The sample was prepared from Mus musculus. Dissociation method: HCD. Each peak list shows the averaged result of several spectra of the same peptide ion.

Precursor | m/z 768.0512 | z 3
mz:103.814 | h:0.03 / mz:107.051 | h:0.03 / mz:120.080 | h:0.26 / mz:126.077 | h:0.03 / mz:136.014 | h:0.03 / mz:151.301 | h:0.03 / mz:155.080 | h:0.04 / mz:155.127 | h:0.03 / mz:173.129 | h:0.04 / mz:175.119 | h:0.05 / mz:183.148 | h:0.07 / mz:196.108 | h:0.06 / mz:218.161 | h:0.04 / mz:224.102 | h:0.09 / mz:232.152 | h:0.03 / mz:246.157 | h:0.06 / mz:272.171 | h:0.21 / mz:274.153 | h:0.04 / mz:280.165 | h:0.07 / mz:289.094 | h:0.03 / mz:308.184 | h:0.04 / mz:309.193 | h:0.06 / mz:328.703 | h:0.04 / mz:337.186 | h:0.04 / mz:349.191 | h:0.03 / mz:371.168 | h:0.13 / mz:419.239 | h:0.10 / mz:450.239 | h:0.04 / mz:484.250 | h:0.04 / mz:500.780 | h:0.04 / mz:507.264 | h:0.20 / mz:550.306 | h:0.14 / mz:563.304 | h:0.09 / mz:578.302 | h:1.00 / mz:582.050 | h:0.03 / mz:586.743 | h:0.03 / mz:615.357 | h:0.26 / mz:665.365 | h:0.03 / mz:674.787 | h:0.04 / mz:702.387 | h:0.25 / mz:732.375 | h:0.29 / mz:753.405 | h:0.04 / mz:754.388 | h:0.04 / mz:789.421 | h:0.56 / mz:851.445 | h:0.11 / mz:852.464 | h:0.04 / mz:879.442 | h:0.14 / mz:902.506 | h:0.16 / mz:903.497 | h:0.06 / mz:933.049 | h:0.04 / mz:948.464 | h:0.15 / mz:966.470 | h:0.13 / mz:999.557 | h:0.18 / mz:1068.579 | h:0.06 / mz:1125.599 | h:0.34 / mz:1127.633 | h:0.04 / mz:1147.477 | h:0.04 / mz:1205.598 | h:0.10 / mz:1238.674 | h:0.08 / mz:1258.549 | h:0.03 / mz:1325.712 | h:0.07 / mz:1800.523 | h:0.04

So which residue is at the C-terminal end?
Residue: arginine (R).

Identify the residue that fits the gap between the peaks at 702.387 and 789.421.
Subtraction gives 87.034, which matches the residue mass of serine (S) (87.032).

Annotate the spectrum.
175.119 is y1 +R | 272.171 is y2 +P | 419.239 is y3 +F | 615.357 is y5 +PV | 308.184 is y5(2+) | 702.387 is y6 +S | 789.421 is y7 +S | 902.506 is y8 +L | 999.557 is y9 +P | 246.157 is b1 +(+144.10)-T | 450.239 is b3 +FG | 507.264 is b4 +G | 578.302 is b5 +A | 732.375 is b7 +PG | 879.442 is b8 +F | 966.470 is b9 +S | 1068.579 is y10-98 | 1125.599 is y11-98 | 563.304 is y11-98(2+) | 1238.674 is y12-98 | 1325.712 is y13-98 | 948.464 is b9-18 | 1205.598 is b12-98 | 218.161 is a1 | 550.306 is a5 | 851.445 is a8 | 155.080 is int. PG | 120.080 is imm. F | 903.497 is y8+i

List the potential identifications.
(+144.10)-TFGGAPGFSLGS(+79.97)PLSSPVFPR, probability 99%